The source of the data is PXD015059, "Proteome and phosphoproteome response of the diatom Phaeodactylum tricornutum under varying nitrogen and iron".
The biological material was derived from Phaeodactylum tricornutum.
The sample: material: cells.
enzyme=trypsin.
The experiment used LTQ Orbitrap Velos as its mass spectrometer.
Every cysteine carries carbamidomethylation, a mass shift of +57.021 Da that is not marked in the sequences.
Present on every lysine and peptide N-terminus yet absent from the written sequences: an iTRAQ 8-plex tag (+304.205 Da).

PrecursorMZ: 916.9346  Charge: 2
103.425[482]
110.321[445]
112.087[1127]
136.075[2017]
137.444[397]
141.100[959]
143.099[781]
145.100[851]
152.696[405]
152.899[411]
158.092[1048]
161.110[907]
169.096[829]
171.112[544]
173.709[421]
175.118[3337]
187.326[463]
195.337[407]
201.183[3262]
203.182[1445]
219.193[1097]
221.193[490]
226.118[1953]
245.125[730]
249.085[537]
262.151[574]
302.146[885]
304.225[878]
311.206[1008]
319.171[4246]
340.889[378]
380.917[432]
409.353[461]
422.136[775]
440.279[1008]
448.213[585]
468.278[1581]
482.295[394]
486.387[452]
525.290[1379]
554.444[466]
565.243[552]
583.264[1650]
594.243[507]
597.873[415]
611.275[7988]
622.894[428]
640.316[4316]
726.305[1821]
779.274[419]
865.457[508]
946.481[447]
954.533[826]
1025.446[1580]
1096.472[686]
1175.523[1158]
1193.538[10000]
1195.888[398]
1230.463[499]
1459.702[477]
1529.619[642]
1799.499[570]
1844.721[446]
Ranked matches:
1. YGDPAGLEDYQ[Deamidated]GSR	high, 99%
Chemical formula: C72[13C]7H117N20[15N]O29; Calculated mass: 1831.8531 Da; Error: +0.8 ppm; Explained intensity: 66%; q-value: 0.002; Species: Phaeodactylum tricornutum; Order not shown by the fragments: G6-E8
Fragment matches:
103.425[482] [?]
110.321[445] [?]
112.087[1127] [immonium R-NH3]
136.075[2017] [immonium Y]
137.444[397] [?]
141.100[959] [int(PA-CO)]
143.099[781] [?]
145.100[851] [?]
152.696[405] [?]
152.899[411] [?]
158.092[1048] [y1-NH3+]
161.110[907] [?]
169.096[829] [int(PA)]
171.112[544] [int(GL)]
173.709[421] [?]
175.118[3337] [y1+]
187.326[463] [?]
195.337[407] [?]
201.183[3262] [?]
203.182[1445] [?]
219.193[1097] [?]
221.193[490] [?]
226.118[1953] [int(PAG)]
245.125[730] [y2-NH3+]
249.085[537] [?]
262.151[574] [y2+]
302.146[885] [y3-NH3+]
304.225[878] [?]
311.206[1008] [?]
319.171[4246] [y3+]
340.889[378] [?]
380.917[432] [?]
409.353[461] [?]
422.136[775] [?]
440.279[1008] [a1+]
448.213[585] [y4+]
468.278[1581] [b1+]
482.295[394] [?]
486.387[452] [?]
525.290[1379] [b2+]
554.444[466] [?]
565.243[552] [?]
583.264[1650] [?]
594.243[507] [y5-NH3+]
597.873[415] [?]
611.275[7988] [y5+]
622.894[428] [?]
640.316[4316] [b3+]
726.305[1821] [y6+]
779.274[419] [?]
865.457[508] [?]
946.481[447] [?]
954.533[826] [?]
1025.446[1580] [y9+]
1096.472[686] [y10+]
1175.523[1158] [y11-H2O+]
1193.538[10000] [y11+]
1195.888[398] [?]
1230.463[499] [?]
1459.702[477] [?]
1529.619[642] [?]
1799.499[570] [?]
1844.721[446] [?]